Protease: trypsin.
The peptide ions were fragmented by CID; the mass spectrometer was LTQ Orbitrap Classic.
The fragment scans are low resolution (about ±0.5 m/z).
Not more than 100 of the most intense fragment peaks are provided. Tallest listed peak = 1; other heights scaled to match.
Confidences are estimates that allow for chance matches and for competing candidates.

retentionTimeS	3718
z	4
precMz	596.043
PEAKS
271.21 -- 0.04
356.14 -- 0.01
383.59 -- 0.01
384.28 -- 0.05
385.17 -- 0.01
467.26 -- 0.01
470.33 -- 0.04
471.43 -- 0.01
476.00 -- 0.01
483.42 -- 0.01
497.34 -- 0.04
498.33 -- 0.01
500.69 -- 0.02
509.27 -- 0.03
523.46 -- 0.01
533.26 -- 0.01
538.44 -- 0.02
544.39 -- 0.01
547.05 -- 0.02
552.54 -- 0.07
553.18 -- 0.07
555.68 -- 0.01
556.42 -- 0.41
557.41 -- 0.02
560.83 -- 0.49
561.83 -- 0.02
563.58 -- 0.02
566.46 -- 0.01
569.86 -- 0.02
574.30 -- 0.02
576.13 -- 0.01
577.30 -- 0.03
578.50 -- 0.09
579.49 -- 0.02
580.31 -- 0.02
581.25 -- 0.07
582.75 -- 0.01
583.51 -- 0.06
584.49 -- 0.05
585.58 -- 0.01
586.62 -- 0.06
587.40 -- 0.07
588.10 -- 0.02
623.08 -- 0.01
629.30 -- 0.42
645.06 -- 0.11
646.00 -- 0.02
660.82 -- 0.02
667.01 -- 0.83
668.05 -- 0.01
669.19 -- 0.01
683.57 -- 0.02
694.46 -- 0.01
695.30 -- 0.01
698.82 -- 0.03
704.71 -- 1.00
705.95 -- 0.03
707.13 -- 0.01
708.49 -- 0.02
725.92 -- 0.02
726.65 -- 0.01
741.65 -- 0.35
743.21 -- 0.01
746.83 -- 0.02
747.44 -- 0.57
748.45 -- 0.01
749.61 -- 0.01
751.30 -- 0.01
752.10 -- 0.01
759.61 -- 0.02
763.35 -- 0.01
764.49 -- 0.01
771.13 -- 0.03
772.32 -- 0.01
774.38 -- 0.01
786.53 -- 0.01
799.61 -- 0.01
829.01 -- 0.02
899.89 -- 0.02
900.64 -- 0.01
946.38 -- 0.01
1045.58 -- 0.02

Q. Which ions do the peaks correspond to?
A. y4 = 470.33, y11++ = 645.06, y16+++ = 629.30, y17+++ = 667.01, y18+++ = 704.71, y19+++ = 747.44, b3 = 271.21, b4 = 384.28, b5 = 497.34, b4 M+1 = 385.17, y4 M+1 = 471.43, b5 M+1 = 498.33

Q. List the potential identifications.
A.
* AAQLLNDMHVPFEM(ox)NALSAHR (strong, 85%)
* AAQLLNDM(ox)HVPFEMNALSAHR (very weak, 15%)
Too few site-determining ions to place the modification firmly.

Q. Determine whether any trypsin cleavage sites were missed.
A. Missed cleavages: none.

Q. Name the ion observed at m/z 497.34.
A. The identity of the m/z 497.34 peak is b5: the first 5 residues (AAQLL), charge 1+.